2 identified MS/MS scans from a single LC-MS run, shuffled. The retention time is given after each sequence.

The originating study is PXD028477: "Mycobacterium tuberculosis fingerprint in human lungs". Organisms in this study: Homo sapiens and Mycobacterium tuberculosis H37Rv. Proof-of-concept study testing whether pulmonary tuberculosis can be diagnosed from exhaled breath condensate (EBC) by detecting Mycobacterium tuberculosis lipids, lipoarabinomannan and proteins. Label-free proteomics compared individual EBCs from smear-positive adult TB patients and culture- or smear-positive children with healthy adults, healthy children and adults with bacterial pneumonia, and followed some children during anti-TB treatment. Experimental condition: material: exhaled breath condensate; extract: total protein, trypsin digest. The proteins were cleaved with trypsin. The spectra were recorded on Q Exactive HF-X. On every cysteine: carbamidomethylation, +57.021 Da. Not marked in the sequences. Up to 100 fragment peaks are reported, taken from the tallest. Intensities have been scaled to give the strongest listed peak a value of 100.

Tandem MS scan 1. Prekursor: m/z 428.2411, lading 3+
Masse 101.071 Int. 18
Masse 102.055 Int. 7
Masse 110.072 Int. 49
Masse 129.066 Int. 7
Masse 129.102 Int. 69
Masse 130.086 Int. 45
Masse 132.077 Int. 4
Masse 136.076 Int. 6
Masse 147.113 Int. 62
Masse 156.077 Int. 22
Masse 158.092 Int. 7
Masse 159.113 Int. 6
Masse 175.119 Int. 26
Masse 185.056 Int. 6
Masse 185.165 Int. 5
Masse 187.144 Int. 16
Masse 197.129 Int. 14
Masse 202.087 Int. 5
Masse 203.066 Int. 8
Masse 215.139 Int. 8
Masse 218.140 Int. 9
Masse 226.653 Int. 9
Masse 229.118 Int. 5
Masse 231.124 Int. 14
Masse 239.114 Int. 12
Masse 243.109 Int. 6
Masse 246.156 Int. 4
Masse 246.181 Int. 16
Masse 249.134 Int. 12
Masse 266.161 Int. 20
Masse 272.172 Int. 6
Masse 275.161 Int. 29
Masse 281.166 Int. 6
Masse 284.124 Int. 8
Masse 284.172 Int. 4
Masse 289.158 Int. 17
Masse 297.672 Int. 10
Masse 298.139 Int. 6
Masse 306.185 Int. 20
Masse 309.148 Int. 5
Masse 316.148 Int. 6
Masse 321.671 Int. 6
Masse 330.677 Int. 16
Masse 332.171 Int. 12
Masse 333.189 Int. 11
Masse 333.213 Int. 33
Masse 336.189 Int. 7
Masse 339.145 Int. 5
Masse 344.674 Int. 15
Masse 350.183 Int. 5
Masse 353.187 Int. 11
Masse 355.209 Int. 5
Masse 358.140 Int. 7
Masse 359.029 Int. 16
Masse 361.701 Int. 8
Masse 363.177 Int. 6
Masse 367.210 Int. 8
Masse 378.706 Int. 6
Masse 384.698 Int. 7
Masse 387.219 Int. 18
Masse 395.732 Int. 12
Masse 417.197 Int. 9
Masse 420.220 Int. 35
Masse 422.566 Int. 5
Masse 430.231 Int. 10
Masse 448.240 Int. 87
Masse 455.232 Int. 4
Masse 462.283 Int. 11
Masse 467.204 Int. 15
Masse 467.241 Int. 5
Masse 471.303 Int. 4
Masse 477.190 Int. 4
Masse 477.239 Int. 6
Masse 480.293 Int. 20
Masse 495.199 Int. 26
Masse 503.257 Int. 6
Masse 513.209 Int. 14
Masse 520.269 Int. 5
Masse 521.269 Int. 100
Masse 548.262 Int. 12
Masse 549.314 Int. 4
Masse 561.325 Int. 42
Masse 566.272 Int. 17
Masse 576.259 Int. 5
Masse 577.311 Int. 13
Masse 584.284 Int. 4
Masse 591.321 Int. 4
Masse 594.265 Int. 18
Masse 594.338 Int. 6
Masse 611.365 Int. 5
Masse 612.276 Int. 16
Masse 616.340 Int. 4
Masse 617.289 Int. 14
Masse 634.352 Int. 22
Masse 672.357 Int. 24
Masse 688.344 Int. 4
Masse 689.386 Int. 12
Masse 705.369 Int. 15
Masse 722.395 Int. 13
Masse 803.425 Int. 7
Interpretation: KHTLNQIDSVK
Estimated confidence: 99%
Annotation: 147.113 y1; 246.181 y2; 333.213 y3; 448.240 y4; 561.325 y5; 281.166 y5++; 689.386 y6; 803.425 y7; 266.161 b2; 367.210 b3; 480.293 b4; 594.338 b5; 297.672 b5++; 722.395 b6; 361.701 b6++; 129.102 y1-H2O; 130.086 y1-NH3; 430.231 y4-H2O; 672.357 y6-NH3; 336.189 y6-H2O++; 249.134 b2-NH3; 350.183 b3-NH3; 462.283 b4-H2O; 577.311 b5-NH3; 289.158 b5-NH3++; 705.369 b6-NH3; 353.187 b6-NH3++; 467.241 b8-NH3++; 422.566 precursor-NH3+++; 298.139 IDS-H2O internal; 316.148 IDS internal; 101.071 imm. Q; 110.072 imm. H
Recorded at 16.8 min

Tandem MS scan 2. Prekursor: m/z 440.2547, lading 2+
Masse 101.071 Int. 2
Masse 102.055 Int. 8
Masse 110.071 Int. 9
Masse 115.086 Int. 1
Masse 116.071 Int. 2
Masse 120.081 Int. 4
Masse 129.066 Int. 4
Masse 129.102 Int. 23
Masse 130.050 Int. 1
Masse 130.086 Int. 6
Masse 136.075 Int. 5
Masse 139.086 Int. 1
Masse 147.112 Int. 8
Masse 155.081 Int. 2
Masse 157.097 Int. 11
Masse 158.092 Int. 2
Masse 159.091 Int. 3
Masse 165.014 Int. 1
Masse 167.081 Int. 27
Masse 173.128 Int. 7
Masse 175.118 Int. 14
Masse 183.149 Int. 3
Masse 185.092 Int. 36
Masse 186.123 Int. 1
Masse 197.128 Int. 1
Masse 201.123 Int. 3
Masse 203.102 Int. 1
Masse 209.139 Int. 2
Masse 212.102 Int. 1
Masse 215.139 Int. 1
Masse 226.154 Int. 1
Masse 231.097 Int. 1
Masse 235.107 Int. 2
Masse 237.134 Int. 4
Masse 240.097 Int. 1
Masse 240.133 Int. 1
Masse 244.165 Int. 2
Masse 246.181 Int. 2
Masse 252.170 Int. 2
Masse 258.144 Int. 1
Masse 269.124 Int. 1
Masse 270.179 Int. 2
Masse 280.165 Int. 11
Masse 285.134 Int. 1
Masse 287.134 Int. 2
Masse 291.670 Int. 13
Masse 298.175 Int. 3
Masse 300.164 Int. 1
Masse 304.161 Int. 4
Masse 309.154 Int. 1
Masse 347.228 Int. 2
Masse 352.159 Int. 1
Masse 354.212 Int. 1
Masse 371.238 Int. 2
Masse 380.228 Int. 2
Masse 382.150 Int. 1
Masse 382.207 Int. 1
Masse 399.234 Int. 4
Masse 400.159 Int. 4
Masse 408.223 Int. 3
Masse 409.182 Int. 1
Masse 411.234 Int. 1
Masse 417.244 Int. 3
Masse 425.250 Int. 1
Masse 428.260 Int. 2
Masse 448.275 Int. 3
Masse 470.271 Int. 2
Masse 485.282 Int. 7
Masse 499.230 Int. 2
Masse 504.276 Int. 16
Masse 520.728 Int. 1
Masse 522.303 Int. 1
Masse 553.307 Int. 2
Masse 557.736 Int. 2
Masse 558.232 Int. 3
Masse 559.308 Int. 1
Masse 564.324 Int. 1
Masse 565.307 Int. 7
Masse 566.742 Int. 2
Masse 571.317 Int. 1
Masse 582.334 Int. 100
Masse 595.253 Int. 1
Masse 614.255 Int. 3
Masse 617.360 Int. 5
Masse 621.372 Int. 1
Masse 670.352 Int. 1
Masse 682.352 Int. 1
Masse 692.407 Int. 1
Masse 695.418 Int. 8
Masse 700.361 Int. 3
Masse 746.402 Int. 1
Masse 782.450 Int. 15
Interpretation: PSIPGGPVR
Estimated confidence: 99%
Annotation: 175.118 y1; 371.238 y3; 428.260 y4; 485.282 y5; 582.334 y6; 291.670 y6++; 695.418 y7; 782.450 y8; 185.092 b2; 298.175 b3; 158.092 y1-NH3; 354.212 y3-NH3; 411.234 y4-NH3; 565.307 y6-NH3; 167.081 b2-H2O; 280.165 b3-H2O; 157.097 a2; 270.179 a3; 155.081 PG internal; 173.128 SI-CO internal; 197.128 PV internal; 201.123 SI internal; 212.102 PGG internal; 309.154 PGGP internal; 408.223 PGGPV internal
Recorded at 23.3 min